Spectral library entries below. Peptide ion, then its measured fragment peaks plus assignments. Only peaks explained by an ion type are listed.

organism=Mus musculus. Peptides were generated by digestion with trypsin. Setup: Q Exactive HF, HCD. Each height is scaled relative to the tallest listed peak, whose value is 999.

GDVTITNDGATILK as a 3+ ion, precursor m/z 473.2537
129.102 449 y1-H2O
130.086 411 y1-NH3
145.060 168 a2
147.112 567 y1
173.055 216 b2
187.143 999 y3++
260.197 455 y2
272.124 120 b3
343.194 102 internal GATI
355.159 247 b4-H2O
373.172 198 b4
373.281 143 y3
545.365 85 y5
602.387 228 y6
717.414 144 y7
831.456 94 y8
932.505 154 y9
How sure: firm

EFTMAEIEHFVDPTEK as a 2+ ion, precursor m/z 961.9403
120.080 122 immonium F
129.102 120 y1-H2O
130.086 97 y1-NH3
147.112 139 y1
181.096 49 internal PT-H2O
199.107 49 internal PT
201.085 43 internal AE
205.099 58 internal TM-CO
233.094 68 internal TM
249.122 319 a2
258.144 195 y2-H2O
259.108 119 b2-H2O
267.107 47 internal EH
276.154 174 y2
277.117 205 b2
285.133 46 internal HF
304.131 50 internal TMA
310.138 71 internal PTE-H2O
328.151 65 internal PTE
332.124 53 internal MAE
360.153 344 b3-H2O
377.201 120 y3
378.164 243 b3
456.244 151 y4-H2O
474.254 999 y4
491.190 88 b4-H2O
499.226 140 internal HFVD
562.227 106 b5-H2O
580.247 66 b5
589.277 142 y5
688.348 71 y6
691.267 70 b6-H2O
709.289 64 b6
835.414 142 y7
972.473 194 y8
1070.458 40 b9-H2O
1083.502 59 y9-H2O
1088.474 90 b9
1101.517 155 y9
1214.608 98 y10
1235.533 91 b10
1334.602 63 b11
1343.643 130 y11
1414.674 182 y12
1431.619 80 b12-H2O
1449.632 198 b12
1545.719 65 y13
1646.756 38 y14
How sure: firm

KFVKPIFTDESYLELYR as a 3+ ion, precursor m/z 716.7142
120.081 999 immonium F
136.075 925 immonium Y
158.092 106 y1-NH3
175.118 821 y1
183.149 467 internal PI-CO
211.143 368 internal PI
217.081 122 internal TD
321.152 69 y2-NH3
338.179 108 y2
375.237 80 b3
451.264 337 y3
580.308 508 y4
693.389 656 y5
856.454 437 y6
943.482 430 y7
1054.506 93 y8-H2O
1072.517 158 y8
1187.548 157 y9
1288.588 110 y10
How sure: firm

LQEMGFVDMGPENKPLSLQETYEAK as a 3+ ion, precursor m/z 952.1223
120.081 430 immonium F
129.102 286 y1-H2O
130.086 80 y1-NH3
136.076 87 immonium Y
147.112 158 y1
177.101 77 internal GF-CO
205.096 79 internal GF
214.154 70 a2
218.149 296 y2
225.122 351 b2-NH3
227.101 69 internal PE
240.097 42 internal QE-H2O
242.149 999 b2
258.106 203 internal QE
318.111 69 internal EMG
329.181 82 y3-H2O
336.138 103 internal MGF
341.143 110 internal PEN
347.189 98 y3
354.163 81 b3-NH3
371.191 585 b3
398.165 96 internal GPEN
469.238 112 internal PENK
510.253 140 y4
611.298 149 y5
740.340 92 y6
868.395 104 y7
873.940 73 y15++
902.450 88 y16++
967.980 135 y17++
981.487 62 y8
1025.483 105 y18++
1025.983 159 y18++ M+1
1068.513 155 y9
1075.014 96 y19++
1148.554 65 y20++
1177.063 107 y21++
1242.585 104 y22++
1278.652 669 y11
1298.613 67 y23-NH3++
1307.105 76 y23++
1406.735 73 y12
1803.884 78 y16
How sure: firm